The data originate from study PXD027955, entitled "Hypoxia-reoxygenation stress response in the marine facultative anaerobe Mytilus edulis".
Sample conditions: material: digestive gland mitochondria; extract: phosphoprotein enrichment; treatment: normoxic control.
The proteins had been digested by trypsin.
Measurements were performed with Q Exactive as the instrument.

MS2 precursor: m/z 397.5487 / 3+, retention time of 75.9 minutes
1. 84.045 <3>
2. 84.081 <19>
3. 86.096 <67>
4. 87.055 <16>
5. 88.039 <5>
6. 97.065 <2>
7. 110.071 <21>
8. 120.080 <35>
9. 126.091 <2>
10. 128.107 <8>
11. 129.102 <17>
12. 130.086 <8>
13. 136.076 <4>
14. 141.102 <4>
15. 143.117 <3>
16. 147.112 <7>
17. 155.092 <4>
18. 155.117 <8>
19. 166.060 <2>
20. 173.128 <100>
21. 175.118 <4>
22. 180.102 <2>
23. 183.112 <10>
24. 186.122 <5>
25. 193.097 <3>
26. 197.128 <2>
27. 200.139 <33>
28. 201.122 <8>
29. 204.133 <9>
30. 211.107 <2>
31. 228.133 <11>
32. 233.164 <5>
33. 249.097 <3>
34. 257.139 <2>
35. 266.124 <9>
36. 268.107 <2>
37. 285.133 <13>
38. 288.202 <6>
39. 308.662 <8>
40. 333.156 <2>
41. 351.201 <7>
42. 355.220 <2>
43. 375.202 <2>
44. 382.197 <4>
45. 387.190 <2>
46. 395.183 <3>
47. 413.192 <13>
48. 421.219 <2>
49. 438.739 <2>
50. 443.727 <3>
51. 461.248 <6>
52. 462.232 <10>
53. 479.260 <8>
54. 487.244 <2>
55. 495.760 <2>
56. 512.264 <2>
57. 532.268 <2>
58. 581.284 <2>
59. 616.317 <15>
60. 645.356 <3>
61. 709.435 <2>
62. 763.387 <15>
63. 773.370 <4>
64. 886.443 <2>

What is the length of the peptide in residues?
Its length is 10 residues.

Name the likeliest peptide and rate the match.
SLNLFHQFGK
P(correct): 0.99

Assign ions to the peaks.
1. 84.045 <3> Imm-Q-NH3
2. 84.081 <19> Imm-K-NH3
3. 86.096 <67> Imm-L/I
4. 87.055 <16> Imm-N
5. 88.039 <5> ?
6. 97.065 <2> ?
7. 110.071 <21> Imm-H
8. 120.080 <35> Imm-F
9. 126.091 <2> ?
10. 128.107 <8> ?
11. 129.102 <17> y1-H2O
12. 130.086 <8> y1-NH3
13. 136.076 <4> ?
14. 141.102 <4> ?
15. 143.117 <3> ?
16. 147.112 <7> y1
17. 155.092 <4> ?
18. 155.117 <8> ?
19. 166.060 <2> ?
20. 173.128 <100> a2
21. 175.118 <4> ?
22. 180.102 <2> ?
23. 183.112 <10> b2-H2O
24. 186.122 <5> y2-H2O
25. 193.097 <3> ?
26. 197.128 <2> ?
27. 200.139 <33> internal-LN-CO
28. 201.122 <8> b2
29. 204.133 <9> y2
30. 211.107 <2> ?
31. 228.133 <11> internal-LN
32. 233.164 <5> ?
33. 249.097 <3> ?
34. 257.139 <2> internal-FH-CO
35. 266.124 <9> internal-HQ
36. 268.107 <2> ?
37. 285.133 <13> internal-FH
38. 288.202 <6> ?
39. 308.662 <8> y5++
40. 333.156 <2> internal-QFG
41. 351.201 <7> y3
42. 355.220 <2> ?
43. 375.202 <2> internal-NLF
44. 382.197 <4> y6++
45. 387.190 <2> ?
46. 395.183 <3> ?
47. 413.192 <13> internal-FHQ
48. 421.219 <2> ?
49. 438.739 <2> y7++
50. 443.727 <3> ?
51. 461.248 <6> y4-H2O
52. 462.232 <10> y4-NH3
53. 479.260 <8> y4
54. 487.244 <2> y8-NH3++
55. 495.760 <2> y8++
56. 512.264 <2> ?
57. 532.268 <2> ?
58. 581.284 <2> ?
59. 616.317 <15> y5
60. 645.356 <3> ?
61. 709.435 <2> ?
62. 763.387 <15> y6
63. 773.370 <4> ?
64. 886.443 <2> ?

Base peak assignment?
m/z 173.128 is labelled a2, which refers to the first 2 residues (SL), charge 1+, minus CO.

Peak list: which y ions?
y1, y2, y3, y4, y5, y6, y7 and y8.

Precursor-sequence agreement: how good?
With a calculated m/z of 397.5487, the error comes to -0.1 ppm.